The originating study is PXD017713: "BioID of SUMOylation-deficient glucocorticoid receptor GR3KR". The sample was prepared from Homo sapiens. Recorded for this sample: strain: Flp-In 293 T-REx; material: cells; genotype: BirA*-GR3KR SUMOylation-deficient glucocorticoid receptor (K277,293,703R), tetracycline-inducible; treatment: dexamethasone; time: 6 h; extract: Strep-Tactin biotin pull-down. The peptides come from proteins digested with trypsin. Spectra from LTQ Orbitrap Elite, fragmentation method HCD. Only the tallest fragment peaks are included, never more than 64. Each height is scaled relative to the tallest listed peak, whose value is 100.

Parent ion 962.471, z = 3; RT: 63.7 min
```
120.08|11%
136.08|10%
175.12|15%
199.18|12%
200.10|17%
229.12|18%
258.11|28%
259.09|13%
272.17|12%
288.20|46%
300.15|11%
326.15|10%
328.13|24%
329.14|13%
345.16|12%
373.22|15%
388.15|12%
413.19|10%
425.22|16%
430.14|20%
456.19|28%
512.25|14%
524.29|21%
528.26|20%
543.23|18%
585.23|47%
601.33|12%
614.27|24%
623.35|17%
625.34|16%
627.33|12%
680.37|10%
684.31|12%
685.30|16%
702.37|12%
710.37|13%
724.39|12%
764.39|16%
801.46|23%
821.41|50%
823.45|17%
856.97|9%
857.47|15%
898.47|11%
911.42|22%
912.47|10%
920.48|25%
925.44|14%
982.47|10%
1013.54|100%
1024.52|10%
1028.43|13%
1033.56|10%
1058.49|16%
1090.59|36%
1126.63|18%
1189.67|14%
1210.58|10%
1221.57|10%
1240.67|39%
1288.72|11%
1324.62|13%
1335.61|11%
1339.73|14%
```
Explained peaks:
  623.35 y5
  1058.49 y8
  1324.62 b11
  1335.61 y10
  120.08 immonium F
  898.47 y7
  1210.58 b10
  982.47 b8
  136.08 immonium Y
  1221.57 y9
Top hit: [+57.0215]-LLDSMHEVVENLLNYC[+57.0215]FQTFLDK, probability 20% / LLDSMHEVVE[+57.0215]NLLNYC[+57.0215]FQTFLDK, probability 10%
Localization is not certain.